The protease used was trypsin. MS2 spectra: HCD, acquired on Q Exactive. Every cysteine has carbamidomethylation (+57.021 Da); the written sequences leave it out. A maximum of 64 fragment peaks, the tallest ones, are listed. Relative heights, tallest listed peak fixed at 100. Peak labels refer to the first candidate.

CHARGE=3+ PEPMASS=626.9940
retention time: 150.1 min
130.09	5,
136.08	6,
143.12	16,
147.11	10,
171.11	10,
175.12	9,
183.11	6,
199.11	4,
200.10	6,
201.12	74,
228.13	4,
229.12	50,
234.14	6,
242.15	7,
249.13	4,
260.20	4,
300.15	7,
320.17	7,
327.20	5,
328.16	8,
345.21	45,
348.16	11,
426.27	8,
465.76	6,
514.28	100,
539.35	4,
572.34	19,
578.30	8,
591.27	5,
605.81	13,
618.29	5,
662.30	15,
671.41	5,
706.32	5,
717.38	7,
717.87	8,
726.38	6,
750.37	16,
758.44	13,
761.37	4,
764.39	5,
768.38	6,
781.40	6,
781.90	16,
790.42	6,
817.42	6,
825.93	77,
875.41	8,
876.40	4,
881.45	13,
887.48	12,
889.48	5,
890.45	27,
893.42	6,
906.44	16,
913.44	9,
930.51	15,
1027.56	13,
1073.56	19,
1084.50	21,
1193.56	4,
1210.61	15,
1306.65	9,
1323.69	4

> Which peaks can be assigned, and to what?
147.11 y(1), 345.21 y(3), 572.34 y(6), 671.41 y(7), 758.44 y(8), 887.48 y(9), 1073.56 y(10), 1210.61 y(11), 605.81 y(11)(2+), 1323.69 y(12), 726.38 y(13)(2+), 825.93 y(15)(2+), 890.45 y(16)(2+), 229.12 b(2), 300.15 b(3), 130.09 y(1)-17, 327.20 y(3)-18, 717.38 y(13)-18(2+), 717.87 y(13)-17(2+), 781.40 y(14)-18(2+), 781.90 y(14)-17(2+), 817.42 y(15)-17(2+), 881.45 y(16)-18(2+), 201.12 a(2), 143.12 GL-28 internal, 171.11 GL internal, 199.11 PT internal, 200.10 AQ internal, 228.13 GGL internal, 242.15 QL internal, 328.16 AQQ internal

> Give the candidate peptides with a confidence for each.
1) VEAQQLHWESVGGLPTK [99%]

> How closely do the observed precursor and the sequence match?
Calc. m/z 626.9951, error -1.8 ppm.

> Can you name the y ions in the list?
y1, y3, y6, y7, y8, y9, y10, y11, y12, y13, y15 and y16.

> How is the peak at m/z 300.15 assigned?
m/z 300.15 is assigned as b(3), that is, the first 3 residues (VEA), charge 1+.